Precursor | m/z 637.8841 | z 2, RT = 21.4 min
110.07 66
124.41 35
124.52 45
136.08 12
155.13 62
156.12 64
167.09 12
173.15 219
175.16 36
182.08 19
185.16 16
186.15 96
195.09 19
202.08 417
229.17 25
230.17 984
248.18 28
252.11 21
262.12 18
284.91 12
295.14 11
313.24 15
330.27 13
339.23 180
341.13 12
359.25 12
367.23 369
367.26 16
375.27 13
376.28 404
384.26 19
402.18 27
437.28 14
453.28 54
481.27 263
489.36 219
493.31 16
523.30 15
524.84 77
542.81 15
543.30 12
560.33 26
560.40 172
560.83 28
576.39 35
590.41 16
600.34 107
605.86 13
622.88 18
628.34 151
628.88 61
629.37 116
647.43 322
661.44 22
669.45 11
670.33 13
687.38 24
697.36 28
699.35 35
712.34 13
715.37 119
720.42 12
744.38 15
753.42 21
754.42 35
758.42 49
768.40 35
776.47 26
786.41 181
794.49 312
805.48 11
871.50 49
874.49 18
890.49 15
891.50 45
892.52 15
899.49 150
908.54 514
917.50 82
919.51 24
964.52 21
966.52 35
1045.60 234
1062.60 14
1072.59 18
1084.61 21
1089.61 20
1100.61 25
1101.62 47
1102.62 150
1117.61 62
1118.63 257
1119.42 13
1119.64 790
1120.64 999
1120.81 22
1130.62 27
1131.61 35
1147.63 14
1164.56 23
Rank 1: (+229.16)-HNFSALK(+229.16)
Probability correct: 99%
PTMs: a TMT 6/10/11-plex tag on the N-terminus and a TMT 6/10/11-plex tag on K7 | Mass error: -0.9 ppm | Bond coverage: 6 of 6 | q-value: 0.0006 | Residues the ladder does not order: none
Annotated peaks: 376.28 -> y1, 489.36 -> y2, 560.40 -> y3, 647.43 -> y4, 794.49 -> y5, 908.54 -> y6, 367.23 -> b1, 481.27 -> b2, 628.34 -> b3, 715.37 -> b4, 786.41 -> b5, 899.49 -> b6, 359.25 -> y1-NH3, 697.36 -> b4-H2O, 768.40 -> b5-H2O, 339.23 -> a1, 453.28 -> a2, 600.34 -> a3, 687.38 -> a4, 871.50 -> a6, 628.88 -> precursor-H2O++, 629.37 -> precursor-NH3++, 262.12 -> int NF, 110.07 -> imm. H, 230.17 -> cleaved tag

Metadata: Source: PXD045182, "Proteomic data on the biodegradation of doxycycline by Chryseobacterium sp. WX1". The sample comes from Chryseobacterium sp. P567. The sample: strain: WX1; material: cells; time: 24 h; medium: doxycycline degradation medium. Proteolysis: trypsin. How were the spectra acquired? On Orbitrap Exploris 480, using HCD.